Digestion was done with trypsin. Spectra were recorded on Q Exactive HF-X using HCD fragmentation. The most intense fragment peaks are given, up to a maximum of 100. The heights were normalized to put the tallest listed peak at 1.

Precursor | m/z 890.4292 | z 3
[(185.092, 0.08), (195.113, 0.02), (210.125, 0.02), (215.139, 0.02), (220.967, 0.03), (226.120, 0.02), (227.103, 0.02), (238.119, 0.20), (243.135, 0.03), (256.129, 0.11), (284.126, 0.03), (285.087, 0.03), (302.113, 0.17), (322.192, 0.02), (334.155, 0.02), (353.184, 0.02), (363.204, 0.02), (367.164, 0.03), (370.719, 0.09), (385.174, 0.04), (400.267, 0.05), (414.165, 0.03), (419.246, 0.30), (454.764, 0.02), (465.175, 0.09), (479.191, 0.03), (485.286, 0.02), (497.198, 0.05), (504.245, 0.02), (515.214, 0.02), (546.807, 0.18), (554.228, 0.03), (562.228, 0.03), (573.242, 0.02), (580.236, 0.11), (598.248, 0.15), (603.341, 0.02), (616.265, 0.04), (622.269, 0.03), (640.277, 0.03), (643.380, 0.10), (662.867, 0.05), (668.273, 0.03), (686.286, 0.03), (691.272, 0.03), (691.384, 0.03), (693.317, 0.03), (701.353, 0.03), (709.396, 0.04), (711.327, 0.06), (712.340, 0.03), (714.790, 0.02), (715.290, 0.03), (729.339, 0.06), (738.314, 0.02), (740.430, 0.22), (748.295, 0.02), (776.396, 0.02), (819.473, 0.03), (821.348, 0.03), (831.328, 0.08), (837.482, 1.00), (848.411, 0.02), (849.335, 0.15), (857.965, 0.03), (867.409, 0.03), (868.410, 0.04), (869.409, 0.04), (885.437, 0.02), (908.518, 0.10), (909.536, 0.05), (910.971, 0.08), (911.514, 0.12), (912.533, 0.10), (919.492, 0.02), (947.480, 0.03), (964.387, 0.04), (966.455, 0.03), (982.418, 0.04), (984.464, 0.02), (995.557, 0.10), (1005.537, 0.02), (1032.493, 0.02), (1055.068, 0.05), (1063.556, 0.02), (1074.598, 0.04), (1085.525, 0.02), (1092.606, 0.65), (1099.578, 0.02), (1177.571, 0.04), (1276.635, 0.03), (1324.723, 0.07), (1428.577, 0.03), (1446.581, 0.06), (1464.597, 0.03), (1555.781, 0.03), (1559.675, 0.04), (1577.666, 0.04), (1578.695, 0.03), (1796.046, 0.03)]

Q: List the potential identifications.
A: WDYPEGTPN[Deamidated]GGSTTLPSAPPPASAGLK
Estimated confidence: high

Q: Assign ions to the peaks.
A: 185.092 = int PS, 195.113 = int PP, 215.139 = int TL, 227.103 = int PE, 238.119 = int GTP-H2O, 256.129 = int GTP, 284.126 = int PEG, 302.113 = b2, 322.192 = y7++, 353.184 = int PSAP, 363.204 = int APPP, 370.719 = y8++, 385.174 = int PEGT, 414.165 = int PN[Deamidated]GGS, 419.246 = y9++, 454.764 = y10++, 465.175 = b3, 546.807 = y12++, 562.228 = b4, 603.341 = y13++, 643.380 = y7, 691.272 = b5, 740.430 = y8, 748.295 = b6, 819.473 = y9-H2O, 821.348 = a7, 831.328 = b7-H2O, 837.482 = y9, 849.335 = b7, 908.518 = y10, 910.971 = y20++, 995.557 = y11, 1074.598 = y12-H2O, 1092.606 = y12, 1446.581 = b14-H2O, 1464.597 = b14, 1559.675 = b15-H2O, 1577.666 = b15

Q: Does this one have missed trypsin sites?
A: Missed sites: 0.